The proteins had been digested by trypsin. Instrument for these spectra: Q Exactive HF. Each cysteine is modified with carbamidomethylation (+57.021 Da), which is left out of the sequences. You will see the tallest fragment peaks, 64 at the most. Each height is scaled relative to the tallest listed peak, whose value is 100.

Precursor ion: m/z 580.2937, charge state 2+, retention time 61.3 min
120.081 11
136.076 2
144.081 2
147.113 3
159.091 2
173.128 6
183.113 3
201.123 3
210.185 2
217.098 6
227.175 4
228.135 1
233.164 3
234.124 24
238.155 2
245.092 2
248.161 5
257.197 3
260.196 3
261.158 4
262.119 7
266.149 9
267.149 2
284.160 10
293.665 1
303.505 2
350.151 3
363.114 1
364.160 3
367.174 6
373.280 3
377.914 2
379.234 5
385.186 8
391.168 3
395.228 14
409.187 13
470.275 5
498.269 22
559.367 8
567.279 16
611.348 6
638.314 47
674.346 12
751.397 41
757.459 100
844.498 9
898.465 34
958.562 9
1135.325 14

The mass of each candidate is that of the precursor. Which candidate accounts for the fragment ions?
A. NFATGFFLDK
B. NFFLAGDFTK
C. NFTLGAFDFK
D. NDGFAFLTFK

B: NFFLAGDFTK.

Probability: 0.99
Interpreted peaks: 638.314: y6, 751.397: y7, 898.465: y8, 234.124: a2, 567.279: y5, 395.228: y3, 409.187: b3, 120.081: F immonium, 262.119: b2, 248.161: y2, 261.158: int. FL, 147.113: y1, 233.164: int. FL-CO, 245.092: b2-NH3